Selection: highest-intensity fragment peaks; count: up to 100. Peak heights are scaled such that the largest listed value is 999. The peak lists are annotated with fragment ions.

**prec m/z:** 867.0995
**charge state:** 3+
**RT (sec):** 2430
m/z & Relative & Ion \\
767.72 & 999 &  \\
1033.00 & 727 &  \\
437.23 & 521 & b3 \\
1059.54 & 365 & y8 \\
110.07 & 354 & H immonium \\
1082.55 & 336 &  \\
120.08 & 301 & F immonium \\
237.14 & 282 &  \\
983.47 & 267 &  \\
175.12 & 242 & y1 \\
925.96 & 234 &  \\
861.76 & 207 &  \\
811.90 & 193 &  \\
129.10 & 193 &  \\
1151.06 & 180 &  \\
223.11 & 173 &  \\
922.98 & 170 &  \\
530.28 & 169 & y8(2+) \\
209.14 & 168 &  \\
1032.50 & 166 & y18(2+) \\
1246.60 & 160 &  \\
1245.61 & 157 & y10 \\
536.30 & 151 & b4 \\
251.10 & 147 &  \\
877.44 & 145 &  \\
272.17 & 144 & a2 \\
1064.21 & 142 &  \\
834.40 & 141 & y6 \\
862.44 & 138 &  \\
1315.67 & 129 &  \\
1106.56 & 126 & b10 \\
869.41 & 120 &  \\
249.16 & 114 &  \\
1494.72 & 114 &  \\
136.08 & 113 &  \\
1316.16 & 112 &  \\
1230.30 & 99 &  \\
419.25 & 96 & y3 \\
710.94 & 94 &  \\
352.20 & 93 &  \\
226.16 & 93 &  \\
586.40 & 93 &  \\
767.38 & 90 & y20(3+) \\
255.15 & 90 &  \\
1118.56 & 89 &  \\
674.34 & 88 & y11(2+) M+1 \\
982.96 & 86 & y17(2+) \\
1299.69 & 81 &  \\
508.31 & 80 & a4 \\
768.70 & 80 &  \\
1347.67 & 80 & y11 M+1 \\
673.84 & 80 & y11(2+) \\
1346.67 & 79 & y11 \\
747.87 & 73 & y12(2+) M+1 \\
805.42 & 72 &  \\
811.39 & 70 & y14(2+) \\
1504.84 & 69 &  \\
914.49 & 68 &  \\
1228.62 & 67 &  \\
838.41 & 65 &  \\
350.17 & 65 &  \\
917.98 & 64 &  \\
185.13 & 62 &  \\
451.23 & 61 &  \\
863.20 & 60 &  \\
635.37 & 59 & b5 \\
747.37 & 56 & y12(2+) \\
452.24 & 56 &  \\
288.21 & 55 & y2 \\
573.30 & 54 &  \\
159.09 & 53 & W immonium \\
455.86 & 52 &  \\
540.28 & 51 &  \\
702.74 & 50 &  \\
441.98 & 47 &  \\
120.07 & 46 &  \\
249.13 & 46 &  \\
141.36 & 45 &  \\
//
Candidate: WLHVVDLDGAFTGEPKNWDMIR (confidence 99%)
Precursor error: +3.0 ppm
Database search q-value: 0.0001
Measured neutral mass: 2598.277 Da
Order taken from the database: W1-L2, D6-D8, G9-A10, G13-E14, P15-K16, N17-D19

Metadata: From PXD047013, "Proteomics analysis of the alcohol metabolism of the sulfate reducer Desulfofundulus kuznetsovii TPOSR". The sample was prepared from Desulfofundulus sp. TPOSR. Conditions of this sample: strain: TPOSR (DSM 110707); genome: GCF_011393055.1; material: cells; treatment: lactate (20 mM) as electron donor; time: mid-exponential phase. The proteins had been digested by trypsin. Precursors were fragmented using HCD; instrument: Orbitrap Exploris 480.